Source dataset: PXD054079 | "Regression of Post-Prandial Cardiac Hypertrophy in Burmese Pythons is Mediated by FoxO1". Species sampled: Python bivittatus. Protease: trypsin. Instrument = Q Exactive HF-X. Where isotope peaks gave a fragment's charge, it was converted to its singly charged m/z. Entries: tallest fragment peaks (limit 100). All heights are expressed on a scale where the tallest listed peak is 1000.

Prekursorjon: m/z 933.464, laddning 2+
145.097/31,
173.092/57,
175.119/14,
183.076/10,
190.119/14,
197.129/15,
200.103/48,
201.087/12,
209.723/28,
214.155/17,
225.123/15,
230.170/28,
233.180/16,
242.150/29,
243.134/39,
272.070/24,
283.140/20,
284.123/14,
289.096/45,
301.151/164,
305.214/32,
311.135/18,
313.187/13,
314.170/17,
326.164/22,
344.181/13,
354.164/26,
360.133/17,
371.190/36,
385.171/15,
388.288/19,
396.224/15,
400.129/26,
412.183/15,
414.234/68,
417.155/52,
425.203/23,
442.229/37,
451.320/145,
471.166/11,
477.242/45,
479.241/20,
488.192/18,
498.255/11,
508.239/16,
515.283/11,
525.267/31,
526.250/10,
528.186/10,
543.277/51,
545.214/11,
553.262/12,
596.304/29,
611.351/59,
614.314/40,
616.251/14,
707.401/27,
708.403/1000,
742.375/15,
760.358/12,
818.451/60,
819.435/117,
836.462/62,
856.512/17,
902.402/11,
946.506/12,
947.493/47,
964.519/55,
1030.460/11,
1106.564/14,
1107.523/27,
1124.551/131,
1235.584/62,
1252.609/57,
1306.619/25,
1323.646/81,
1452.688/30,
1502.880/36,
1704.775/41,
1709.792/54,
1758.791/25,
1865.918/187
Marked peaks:
y1 +K[+304.2071]	451.320
y2 +C[+57.0215]	611.351
y3 +P	708.403
y4 +Q	836.462
y5 +Q	964.519
y6 +C[+57.0215]	1124.551
y7 +Q	1252.609
y8 +A	1323.646
y9 +E	1452.688
b2 +TA	173.092
b3 +Q	301.151
b4 +L	414.234
b5 +E	543.277
b6 +A	614.314
b7 +Q	742.375
b8 +C[+57.0215]	902.402
b9 +Q	1030.460
y4-H2O	818.451
y4-NH3	819.435
y5-NH3	947.493
y6-NH3	1107.523
y7-NH3	1235.584
y8-NH3	1306.619
b3-H2O	283.140
b3-NH3	284.123
b4-H2O	396.224
b5-H2O	525.267
b5-NH3	526.250
b6-H2O	596.304
a2	145.097
a5	515.283
p	1865.918
internal EA-H2O	183.076
internal AQ	200.103
internal EA	201.087
internal QL-CO	214.155
internal LE-H2O	225.123
internal QL	242.150
internal LE	243.134
internal QC[+57.0215]	289.096
internal AQL	313.187
internal LEA	314.170
internal AQC[+57.0215]	360.133
internal QLE	371.190
internal QC[+57.0215]Q	417.155
internal AQLE	442.229
internal AQC[+57.0215]Q	488.192
internal QC[+57.0215]QQ	545.214
intact tag	305.214
Best match: TAQLEAQC[+57.0215]QQPC[+57.0215]K[+304.2071]
Conf.: 99%
Modifications: carbamidomethylation on C8, carbamidomethylation on C12 and a TMTpro tag on K13
Molecular formula: C70[13C]7H129N21[15N]2O26S2
Monoisotopic mass: 1864.9096 Da
Share of listed intensity explained: 82%
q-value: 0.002
From protein: Fibrinogen gamma chain (FGG, A0A9F3QUW8)
Position in protein: 149-161
Organism: Python bivittatus
Neutral mass: 1864.913 Da
Residues whose order the peaks leave open: T1-A2